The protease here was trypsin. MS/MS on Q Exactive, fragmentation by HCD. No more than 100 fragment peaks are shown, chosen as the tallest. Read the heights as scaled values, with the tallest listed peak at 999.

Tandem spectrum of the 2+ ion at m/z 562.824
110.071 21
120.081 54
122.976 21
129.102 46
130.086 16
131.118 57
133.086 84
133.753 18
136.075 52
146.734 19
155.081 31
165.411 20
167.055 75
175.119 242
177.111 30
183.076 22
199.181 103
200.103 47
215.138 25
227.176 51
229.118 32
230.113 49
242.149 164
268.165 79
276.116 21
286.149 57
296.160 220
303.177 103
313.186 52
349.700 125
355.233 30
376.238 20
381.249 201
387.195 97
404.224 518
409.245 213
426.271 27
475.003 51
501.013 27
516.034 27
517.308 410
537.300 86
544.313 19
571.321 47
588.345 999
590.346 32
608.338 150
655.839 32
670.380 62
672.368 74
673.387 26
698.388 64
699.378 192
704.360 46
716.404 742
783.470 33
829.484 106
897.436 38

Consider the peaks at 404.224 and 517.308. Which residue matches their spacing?
A difference of 113.084 is observed; it matches leucine or isoleucine (L/I), residue mass 113.084.

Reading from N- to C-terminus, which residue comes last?
Arginine (R).

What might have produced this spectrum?
[Gln->pyro-Glu]-QALLQAITQR 99%

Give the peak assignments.
588.345 = y5+, 716.404 = y6+, 404.224 = y3+, 517.308 = y4+, 175.119 = y1+, 296.160 = b3+, 409.245 = b4+, 381.249 = a4+, 699.378 = y6-NH3+, 242.149 = LQ internal, 608.338 = b6+, 349.700 = y6-H2O++, 829.484 = y7+, 199.181 = LL-CO internal, 303.177 = y2+, 387.195 = y3-NH3+, 537.300 = b5+, 268.165 = a3+, 698.388 = y6-H2O+, 286.149 = y2-NH3+, 313.186 = LQA internal, 227.176 = LL internal, 230.113 = TQ internal, 200.103 = QA internal, 571.321 = y5-NH3+, 155.081 = a2+, 355.233 = LLQ internal, 426.271 = ALLQ internal, 215.138 = IT internal, 183.076 = b2+

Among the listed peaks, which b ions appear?
b2, b3, b4, b5 and b6.

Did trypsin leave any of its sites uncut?
None.